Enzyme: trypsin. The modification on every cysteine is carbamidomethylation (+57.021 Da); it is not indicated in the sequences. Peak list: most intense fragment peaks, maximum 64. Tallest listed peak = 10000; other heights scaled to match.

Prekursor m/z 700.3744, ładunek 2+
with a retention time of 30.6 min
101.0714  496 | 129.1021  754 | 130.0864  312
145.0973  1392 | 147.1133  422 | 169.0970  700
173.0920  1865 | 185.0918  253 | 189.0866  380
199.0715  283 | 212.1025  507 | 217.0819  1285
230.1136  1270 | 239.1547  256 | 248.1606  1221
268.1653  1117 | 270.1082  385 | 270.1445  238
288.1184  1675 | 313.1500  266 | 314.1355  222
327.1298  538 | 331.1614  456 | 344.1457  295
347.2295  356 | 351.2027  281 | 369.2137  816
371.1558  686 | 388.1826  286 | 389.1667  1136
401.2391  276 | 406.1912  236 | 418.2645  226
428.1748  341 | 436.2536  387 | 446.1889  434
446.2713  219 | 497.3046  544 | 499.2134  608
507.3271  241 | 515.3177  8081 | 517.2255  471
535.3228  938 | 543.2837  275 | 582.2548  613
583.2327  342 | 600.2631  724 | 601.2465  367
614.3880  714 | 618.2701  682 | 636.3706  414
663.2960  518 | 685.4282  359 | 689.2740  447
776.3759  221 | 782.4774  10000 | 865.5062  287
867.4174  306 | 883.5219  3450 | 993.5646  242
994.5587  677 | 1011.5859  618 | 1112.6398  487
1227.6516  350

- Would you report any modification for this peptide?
  No, nothing to report.

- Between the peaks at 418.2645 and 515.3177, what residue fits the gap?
  Subtraction gives 97.0532, which matches the residue mass of proline (P) (97.0528).

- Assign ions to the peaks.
  147.11 -> y1 +K, 248.16 -> y2 +T, 347.23 -> y3 +V, 418.26 -> y4 +A, 515.32 -> y5 +P, 614.39 -> y6 +V, 685.43 -> y7 +A, 782.48 -> y8 +P, 883.52 -> y9 +T, 1011.59 -> y10 +Q, 1112.64 -> y11 +T, 1227.65 -> y12 +D, 173.09 -> b2 +TA, 288.12 -> b3 +D, 389.17 -> b4 +T, 517.23 -> b5 +Q, 618.27 -> b6 +T, 129.10 -> y1-H2O, 130.09 -> y1-NH3, 401.24 -> y4-NH3, 497.30 -> y5-H2O, 865.51 -> y9-H2O, 993.56 -> y10-H2O, 994.56 -> y10-NH3, 270.11 -> b3-H2O, 371.16 -> b4-H2O, 499.21 -> b5-H2O, 600.26 -> b6-H2O, 601.25 -> b6-NH3, 867.42 -> b9-H2O, 145.10 -> a2, 169.10 -> internal PA, 189.09 -> internal DT-CO, 199.07 -> internal DT-H2O, 212.10 -> internal TQ-H2O, 217.08 -> internal DT, 230.11 -> internal TQ, 268.17 -> internal PAV, 270.14 -> internal TPA, 313.15 -> internal TQT-H2O, 331.16 -> internal TQT, 369.21 -> internal TPAV, 436.25 -> internal PAVPA, 446.19 -> internal DTQT, 535.32 -> internal PAVPAV, 101.07 -> imm. Q

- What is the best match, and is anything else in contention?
  * TADTQTPAVPAVTK	secure

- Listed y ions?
  y1, y2, y3, y4, y5, y6, y7, y8, y9, y10, y11 and y12.

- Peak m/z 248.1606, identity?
  The identity of the m/z 248.1606 peak is y2: the last 2 residues (TK), charge 1+.

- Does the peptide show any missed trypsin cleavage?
  Missed cleavages: none.

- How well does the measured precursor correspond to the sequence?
  The computed m/z is 700.3750; the error is therefore -0.9 ppm.